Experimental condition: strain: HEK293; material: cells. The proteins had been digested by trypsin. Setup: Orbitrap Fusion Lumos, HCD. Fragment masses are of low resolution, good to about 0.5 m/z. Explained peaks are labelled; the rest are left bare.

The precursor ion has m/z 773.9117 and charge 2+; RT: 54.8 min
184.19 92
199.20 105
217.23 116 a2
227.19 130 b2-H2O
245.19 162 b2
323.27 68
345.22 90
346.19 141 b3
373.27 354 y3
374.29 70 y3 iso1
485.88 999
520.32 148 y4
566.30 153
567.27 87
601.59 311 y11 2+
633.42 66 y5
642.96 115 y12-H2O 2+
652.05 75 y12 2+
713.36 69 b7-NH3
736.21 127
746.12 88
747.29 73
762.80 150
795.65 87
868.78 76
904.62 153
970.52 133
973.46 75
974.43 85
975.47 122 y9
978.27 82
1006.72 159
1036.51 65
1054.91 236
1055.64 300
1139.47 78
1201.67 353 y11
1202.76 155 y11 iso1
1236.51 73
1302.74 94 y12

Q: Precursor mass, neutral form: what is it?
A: The m/z less the proton mass (1.00728), all multiplied by 2, is 1545.809 Da.

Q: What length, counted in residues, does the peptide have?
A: 14 residues long.

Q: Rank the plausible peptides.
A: FPTPESAALLFPEK
Reliability: 0.99

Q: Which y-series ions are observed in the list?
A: y3, y4, y5, y9, y11 and y12.

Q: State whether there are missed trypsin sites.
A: No.

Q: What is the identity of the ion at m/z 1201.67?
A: Identity of m/z 1201.67: y11 - the last 11 residues (PESAALLFPEK), charge 1+.